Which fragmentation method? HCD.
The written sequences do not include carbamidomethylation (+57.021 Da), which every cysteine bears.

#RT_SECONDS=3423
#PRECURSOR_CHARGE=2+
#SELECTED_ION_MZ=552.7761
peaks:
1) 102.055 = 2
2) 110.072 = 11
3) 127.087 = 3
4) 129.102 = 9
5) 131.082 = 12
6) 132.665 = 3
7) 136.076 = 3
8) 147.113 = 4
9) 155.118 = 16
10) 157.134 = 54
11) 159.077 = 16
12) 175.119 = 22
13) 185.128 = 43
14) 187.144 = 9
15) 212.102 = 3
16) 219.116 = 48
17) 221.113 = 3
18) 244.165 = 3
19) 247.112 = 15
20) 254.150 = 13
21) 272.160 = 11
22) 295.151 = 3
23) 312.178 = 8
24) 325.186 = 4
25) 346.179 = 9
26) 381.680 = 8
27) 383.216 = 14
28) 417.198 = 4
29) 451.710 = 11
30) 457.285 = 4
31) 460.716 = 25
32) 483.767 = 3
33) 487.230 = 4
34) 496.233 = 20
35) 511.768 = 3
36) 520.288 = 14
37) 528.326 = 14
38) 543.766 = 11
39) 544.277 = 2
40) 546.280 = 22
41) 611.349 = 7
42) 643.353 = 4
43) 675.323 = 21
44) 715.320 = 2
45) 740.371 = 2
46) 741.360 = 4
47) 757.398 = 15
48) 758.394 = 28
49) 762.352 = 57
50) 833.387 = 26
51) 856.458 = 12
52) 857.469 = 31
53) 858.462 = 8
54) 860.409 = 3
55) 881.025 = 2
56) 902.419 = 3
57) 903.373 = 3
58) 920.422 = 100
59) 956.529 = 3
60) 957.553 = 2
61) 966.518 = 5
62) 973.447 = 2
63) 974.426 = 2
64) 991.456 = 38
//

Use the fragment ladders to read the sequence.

A precursor at m/z 552.7761 with charge 2+ means a neutral mass of 1103.538 Da.

From a start of water plus a proton (19.018), the y ions read from the C-terminal end:
y1 175.119: +156.101 = R
y2 312.178: +137.059 = H
y3 383.216: +71.038 = A
y4 546.280: +163.064 = Y
y5 675.323: +129.043 = E
y6 762.352: +87.029 = S
y7 833.387: +71.035 = A
y8 920.422: +87.035 = S
y9 991.456: +71.034 = A
What is left from the last y ion to MH+: 113.09 = L/I

b-ion ladder, read starting at the N-terminus, from a single proton (1.007):
b2 185.128: +184.121 = possibly A + L/I
b3 272.160: +87.032 = S

Match = IASASEYAHR, mass (calc.) = 1103.536 Da. The steps do not tell L from I, so the letters chosen there are not shown by the ladders.

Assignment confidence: 0.99
Ions assigned: y1 +R 175.12, y2 +H 312.18, y3 +A 383.22, y4 +Y 546.28, y5 +E 675.32, y6 +S 762.35, y6^2 381.68, y7 +A 833.39, y7^2 417.20, y8 +S 920.42, y8^2 460.72, y9 +A 991.46, y9^2 496.23, b2 +IA 185.13, b3 +S 272.16, y2-NH3 295.15, y8-H2O 902.42, y8-H2O^2 451.71, y9-H2O 973.45, y9-NH3 974.43, y9-H2O^2 487.23, b3-H2O 254.15, b4-H2O 325.19, a2 157.13, a3 244.17, precursor-H2O^2 543.77, AS-CO internal 131.08, AS internal 159.08, Imm-E 102.06, Imm-H 110.07, Imm-Y 136.08